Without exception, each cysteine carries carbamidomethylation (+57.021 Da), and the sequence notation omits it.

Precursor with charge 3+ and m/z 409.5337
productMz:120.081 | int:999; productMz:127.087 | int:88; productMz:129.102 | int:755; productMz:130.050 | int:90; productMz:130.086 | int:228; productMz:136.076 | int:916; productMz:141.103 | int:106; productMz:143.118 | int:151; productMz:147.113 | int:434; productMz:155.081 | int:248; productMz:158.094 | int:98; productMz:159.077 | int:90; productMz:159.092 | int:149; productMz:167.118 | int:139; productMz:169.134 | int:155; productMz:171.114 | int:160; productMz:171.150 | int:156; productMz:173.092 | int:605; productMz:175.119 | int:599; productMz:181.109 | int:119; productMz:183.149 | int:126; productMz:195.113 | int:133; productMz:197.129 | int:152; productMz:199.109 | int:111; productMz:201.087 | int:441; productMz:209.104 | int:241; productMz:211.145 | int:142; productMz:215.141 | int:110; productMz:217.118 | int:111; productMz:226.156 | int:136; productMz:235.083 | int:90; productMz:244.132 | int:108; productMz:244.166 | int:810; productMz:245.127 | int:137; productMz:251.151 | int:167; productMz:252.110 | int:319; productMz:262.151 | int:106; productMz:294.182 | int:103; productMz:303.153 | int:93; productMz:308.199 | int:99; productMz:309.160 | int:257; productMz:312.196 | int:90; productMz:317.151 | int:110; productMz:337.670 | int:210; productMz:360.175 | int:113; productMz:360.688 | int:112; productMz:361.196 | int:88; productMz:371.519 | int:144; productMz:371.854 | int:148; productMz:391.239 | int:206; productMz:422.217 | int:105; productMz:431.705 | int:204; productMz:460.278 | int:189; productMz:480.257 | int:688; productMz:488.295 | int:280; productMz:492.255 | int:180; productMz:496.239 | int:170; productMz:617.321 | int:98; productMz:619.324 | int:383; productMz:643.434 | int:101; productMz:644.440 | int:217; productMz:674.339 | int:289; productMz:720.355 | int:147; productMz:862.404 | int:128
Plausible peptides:
  (+43.01)-AHLGMGHAFSR (confidence 0.80)
Ion assignments: 120.08 is F immonium | 158.09 is y1-NH3+ | 175.12 is y1+ | 245.13 is y2-NH3+ | 252.11 is b2+ | 262.15 is y2+ | 309.16 is y5++ | 337.67 is y6++ | 371.52 is y10+++ | 371.85 is y10+++ 13C | 422.22 is b4+ | 431.71 is y8++ | 480.26 is y4+ | 617.32 is y5+ | 674.34 is y6+ | 862.40 is y8+

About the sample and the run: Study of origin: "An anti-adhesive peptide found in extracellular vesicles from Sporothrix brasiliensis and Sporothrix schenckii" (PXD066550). Organism(s): Sporothrix sp. Extracellular vesicles were isolated from two sporotrichosis agents, Sporothrix brasiliensis and Sporothrix schenckii, grown on solid medium, and their protein cargo was characterised by label-free proteomics to find shared and species-specific components. Three biological replicates per species were run, mostly in technical duplicate. The proteins underwent trypsin digestion. Measured on Orbitrap Exploris 480 (HCD).